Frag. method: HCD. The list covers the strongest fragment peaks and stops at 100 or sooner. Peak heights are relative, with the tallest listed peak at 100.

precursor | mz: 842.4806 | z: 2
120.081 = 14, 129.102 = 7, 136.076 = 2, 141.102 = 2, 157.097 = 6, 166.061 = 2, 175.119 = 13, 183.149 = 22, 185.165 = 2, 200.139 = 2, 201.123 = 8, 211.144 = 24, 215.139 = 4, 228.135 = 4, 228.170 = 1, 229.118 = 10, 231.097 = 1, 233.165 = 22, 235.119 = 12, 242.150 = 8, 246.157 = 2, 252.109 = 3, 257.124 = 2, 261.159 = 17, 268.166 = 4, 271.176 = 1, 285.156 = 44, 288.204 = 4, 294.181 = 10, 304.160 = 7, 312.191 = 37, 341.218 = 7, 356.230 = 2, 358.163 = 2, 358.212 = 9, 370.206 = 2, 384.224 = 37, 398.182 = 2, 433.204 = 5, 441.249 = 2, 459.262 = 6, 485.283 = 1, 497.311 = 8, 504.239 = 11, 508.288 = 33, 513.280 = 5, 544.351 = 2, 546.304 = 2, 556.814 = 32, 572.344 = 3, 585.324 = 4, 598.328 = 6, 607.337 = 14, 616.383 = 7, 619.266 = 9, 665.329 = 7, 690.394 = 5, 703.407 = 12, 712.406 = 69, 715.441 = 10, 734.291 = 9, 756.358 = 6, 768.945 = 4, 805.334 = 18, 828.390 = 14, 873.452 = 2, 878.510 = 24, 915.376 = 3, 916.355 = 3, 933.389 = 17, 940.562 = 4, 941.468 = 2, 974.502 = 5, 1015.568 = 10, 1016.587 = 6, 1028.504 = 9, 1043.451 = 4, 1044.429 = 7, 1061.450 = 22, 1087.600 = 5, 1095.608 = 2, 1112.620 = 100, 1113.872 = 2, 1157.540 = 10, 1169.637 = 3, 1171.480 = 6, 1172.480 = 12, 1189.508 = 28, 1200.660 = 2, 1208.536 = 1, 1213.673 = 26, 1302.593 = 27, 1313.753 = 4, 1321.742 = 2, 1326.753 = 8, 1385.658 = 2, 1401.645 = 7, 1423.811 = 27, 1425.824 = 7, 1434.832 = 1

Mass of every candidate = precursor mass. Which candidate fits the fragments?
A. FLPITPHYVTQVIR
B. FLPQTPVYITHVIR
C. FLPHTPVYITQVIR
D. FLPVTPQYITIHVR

A, which is FLPITPHYVTQVIR. Matched b and y ions stand at 20 for A, 8 for B, 11 for C and 7 for D.

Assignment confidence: 99%
Matched peaks:
y9 1112.620
y12++ 712.406
int PIT 312.191
y8++ 508.288
y9++ 556.814
y12 1423.811
y10 1213.673
int LP 211.144
y7 878.510
a2 233.165
int LP-CO 183.149
b2 261.159
F immonium 120.081
y10++ 607.337
y1 175.119
int PH 235.119
y12-H2O++ 703.407
y6 715.441
y8 1015.568
int PIT-H2O 294.181
b3 358.212
int VT 201.123
y11 1326.753
y5 616.383
int QVI 341.218
y10-H2O++ 598.328
int QV 228.135
int IT 215.139
y13++ 768.945
b10++ 585.324
y2 288.204
b5 572.344
b10 1169.637
int QV-CO 200.139
Y immonium 136.076
int PITPH 546.304
int PHY 398.182
a5 544.351
y2-NH3 271.176